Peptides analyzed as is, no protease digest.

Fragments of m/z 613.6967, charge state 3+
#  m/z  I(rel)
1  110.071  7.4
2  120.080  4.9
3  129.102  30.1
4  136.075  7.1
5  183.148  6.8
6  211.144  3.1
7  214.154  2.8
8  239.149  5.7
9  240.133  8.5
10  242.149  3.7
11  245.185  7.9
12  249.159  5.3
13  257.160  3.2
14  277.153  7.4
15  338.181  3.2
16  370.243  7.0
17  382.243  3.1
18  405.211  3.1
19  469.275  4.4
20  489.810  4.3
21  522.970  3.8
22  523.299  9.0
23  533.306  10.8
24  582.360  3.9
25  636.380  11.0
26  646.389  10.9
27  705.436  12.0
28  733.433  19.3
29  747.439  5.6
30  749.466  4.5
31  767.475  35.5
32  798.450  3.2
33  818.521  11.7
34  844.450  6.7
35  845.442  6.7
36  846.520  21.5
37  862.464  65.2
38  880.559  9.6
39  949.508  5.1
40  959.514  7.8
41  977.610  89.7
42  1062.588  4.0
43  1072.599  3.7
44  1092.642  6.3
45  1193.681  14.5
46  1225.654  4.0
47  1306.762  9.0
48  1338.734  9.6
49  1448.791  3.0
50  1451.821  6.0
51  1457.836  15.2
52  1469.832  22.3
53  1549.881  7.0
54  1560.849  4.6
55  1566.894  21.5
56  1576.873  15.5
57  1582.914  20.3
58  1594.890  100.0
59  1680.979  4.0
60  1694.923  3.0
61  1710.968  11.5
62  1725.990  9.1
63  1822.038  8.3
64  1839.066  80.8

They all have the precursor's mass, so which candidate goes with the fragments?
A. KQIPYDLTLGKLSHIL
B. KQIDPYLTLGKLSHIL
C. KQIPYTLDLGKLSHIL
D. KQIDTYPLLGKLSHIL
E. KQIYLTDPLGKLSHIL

Answer: E, KQIYLTDPLGKLSHIL. Matched fragment ions of the b and y series: 15 for A, 15 for B, 15 for C, 15 for D and 23 for E.

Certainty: secure, 99%
Assigned peaks:
110.071: Imm-H
120.080: b2-H2O++
136.075: Imm-Y
183.148: internal PL-CO
211.144: internal PL
214.154: internal QI-CO
239.149: b2-H2O
240.133: b2-NH3
242.149: internal QI
245.185: y2
249.159: internal IY-CO
257.160: b2
277.153: internal IY
338.181: internal LSH
370.243: b3
382.243: y3
405.211: internal QIY
469.275: y4
533.306: b4
582.360: y5
646.389: b5
747.439: b6
749.466: y7-H2O
767.475: y7
844.450: b7-H2O
845.442: b7-NH3
862.464: b7
880.559: y8
959.514: b8
977.610: y9
1072.599: b9
1092.642: y10
1193.681: y11
1306.762: y12
1451.821: y13-H2O
1457.836: b13
1469.832: y13
1566.894: a14
1576.873: b14-H2O
1582.914: y14
1594.890: b14
1710.968: y15
1839.066: precursor